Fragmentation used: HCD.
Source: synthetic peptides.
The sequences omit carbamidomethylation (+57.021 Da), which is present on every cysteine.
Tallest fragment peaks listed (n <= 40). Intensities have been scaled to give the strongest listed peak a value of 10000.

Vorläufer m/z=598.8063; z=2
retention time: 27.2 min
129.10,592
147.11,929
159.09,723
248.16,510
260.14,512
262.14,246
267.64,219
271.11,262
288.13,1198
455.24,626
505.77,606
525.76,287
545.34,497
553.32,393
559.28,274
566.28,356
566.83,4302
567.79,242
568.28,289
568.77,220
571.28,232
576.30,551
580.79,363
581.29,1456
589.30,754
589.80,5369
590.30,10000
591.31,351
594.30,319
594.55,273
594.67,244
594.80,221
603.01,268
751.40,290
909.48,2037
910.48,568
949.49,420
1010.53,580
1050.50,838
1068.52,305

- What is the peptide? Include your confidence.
  WTGTFRVSDK
Match confidence: confident

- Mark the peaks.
  129.10 = y_1-H2O, 147.11 = y_1, 159.09 = immonium W, 260.14 = a_2, 262.14 = y_2, 288.13 = b_2, 455.24 = y_8++, 505.77 = y_9++, 525.76 = b_9++, 589.80 = precursor-H2O++, 590.30 = precursor-NH3++, 751.40 = y_6, 909.48 = y_8, 1010.53 = y_9, 1050.50 = b_9

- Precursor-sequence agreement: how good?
  The computed m/z is 598.8066; the error is therefore -0.4 ppm.

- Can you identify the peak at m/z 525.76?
  m/z 525.76 = b_9++; the first 9 residues (WTGTFRVSD), charge 2+.

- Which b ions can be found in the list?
  b2 and b9.